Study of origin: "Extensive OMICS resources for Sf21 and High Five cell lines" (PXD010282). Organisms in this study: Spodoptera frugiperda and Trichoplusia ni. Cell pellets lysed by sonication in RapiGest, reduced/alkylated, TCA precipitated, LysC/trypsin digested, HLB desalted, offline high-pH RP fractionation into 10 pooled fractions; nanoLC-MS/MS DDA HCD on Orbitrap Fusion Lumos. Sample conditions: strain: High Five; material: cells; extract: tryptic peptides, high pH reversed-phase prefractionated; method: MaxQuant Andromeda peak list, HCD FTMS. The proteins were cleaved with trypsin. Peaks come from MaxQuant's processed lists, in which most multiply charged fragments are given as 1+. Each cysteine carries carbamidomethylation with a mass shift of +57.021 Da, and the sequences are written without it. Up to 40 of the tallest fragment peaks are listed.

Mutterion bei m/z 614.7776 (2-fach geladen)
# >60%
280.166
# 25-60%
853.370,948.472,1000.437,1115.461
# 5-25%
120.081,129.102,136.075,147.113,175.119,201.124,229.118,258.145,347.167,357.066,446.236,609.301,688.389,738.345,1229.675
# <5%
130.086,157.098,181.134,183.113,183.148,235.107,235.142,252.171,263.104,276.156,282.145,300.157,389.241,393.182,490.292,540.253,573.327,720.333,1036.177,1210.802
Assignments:
120.081 immonium F
129.102 int(VG-CO)
136.075 immonium Y
157.098 int(VG)
175.119 y1
201.124 a2
229.118 b2
235.107 int(DF-CO)
263.104 int(DF)
347.167 y3
446.236 y4
609.301 y5
720.333 y6-H2O
738.345 y6
853.370 y7
1000.437 y8
1115.461 y9
Putative peptide: IDFN[Deamidated]EYVGDR
Confidence in the match: secure, 99%
Mods: deamidation on N4
Elemental formula: C54H77N13O20
Calculated mass: 1227.5408 Da
Error: -0.1 ppm
Explained intensity: 51%
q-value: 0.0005
From protein: Reticulocalbin-3 (LOC113501104, A0A7E5WB83)
Residues: 223-232
Protein's organism: Trichoplusia ni
Neutral mass: 1227.541 Da
Residues the ladder does not order: G8-D9